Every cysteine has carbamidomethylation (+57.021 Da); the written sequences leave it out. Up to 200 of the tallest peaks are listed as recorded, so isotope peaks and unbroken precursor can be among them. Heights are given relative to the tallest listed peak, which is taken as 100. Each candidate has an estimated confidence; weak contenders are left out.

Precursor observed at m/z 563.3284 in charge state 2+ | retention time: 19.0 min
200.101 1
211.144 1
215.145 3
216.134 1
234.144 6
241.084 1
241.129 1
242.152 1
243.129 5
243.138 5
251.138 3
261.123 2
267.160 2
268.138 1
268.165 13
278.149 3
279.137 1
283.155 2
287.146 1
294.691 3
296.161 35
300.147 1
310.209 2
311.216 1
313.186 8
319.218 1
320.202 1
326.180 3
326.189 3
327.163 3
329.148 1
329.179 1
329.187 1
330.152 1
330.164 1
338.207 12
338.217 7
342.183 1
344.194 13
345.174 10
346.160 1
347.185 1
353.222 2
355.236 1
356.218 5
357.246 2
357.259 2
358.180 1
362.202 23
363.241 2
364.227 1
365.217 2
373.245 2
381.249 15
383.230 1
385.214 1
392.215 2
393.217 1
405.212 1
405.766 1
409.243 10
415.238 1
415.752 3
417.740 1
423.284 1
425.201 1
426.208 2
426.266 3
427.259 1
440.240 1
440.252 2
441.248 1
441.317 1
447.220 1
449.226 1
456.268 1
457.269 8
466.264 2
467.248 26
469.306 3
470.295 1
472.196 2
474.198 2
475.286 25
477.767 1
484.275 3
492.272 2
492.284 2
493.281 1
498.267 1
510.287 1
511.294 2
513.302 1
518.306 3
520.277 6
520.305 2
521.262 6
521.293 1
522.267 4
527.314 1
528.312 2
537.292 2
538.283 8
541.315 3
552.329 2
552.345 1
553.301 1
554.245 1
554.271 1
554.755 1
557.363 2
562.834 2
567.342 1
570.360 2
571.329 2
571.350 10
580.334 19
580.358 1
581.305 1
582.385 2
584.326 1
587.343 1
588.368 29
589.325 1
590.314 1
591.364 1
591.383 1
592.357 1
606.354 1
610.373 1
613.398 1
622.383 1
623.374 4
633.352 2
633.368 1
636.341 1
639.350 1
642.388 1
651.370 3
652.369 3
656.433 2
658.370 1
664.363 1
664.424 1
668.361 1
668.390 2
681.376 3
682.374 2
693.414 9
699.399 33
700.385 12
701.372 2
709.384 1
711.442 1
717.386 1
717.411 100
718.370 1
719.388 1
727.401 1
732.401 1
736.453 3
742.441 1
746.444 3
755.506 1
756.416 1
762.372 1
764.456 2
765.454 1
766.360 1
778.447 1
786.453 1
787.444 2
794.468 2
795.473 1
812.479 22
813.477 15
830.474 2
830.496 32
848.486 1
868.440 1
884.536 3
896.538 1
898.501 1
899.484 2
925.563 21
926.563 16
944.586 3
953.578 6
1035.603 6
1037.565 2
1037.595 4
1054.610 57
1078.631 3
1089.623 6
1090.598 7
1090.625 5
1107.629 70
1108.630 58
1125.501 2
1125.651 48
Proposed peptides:
#1 AQ[-17.0265]LIELIQSK (prob. 75%)
#2 something unlisted (prob. 25%)
Neutral mass: 1124.642 Da
Annotation:
234.144  y2
362.202  y3
475.286  y4
588.368  y5
294.691  y5^2
717.411  y6
830.496  y7
415.752  y7^2
1054.610  y9
296.161  b3
409.243  b4
538.283  b5
651.370  b6
764.456  b7
216.134  y2-H2O
344.194  y3-H2O
345.174  y3-NH3
570.360  y5-H2O
699.399  y6-H2O
700.385  y6-NH3
812.479  y7-H2O
925.563  y8-H2O
278.149  b3-H2O
279.137  b3-NH3
392.215  b4-NH3
520.277  b5-H2O
521.262  b5-NH3
746.444  b7-H2O
268.165  a3
381.249  a4
623.374  a6
1125.651  parent
242.152  int(IQ)
329.179  int(IQS)
338.207  int(Q[-17.0265]LI)
355.236  int(LIQ)
356.218  int(LIE)
467.248  int(Q[-17.0265]LIE)
484.275  int(ELIQ)
393.217  b4-NH3 13C
522.267  b5-NH3 13C
765.454  b7 13C
813.477  y7-H2O 13C
926.563  y8-H2O 13C

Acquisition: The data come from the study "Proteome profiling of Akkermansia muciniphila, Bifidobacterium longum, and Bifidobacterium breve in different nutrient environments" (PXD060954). Taxon: Akkermansia muciniphila ATCC BAA-835. Sample conditions: strain: ATCC BAA-835; treatment: monoculture; medium: BHI base medium; material: cell pellet; time: 24 h. Cleavage enzyme: trypsin. Tandem mass spectra were obtained on timsTOF Pro.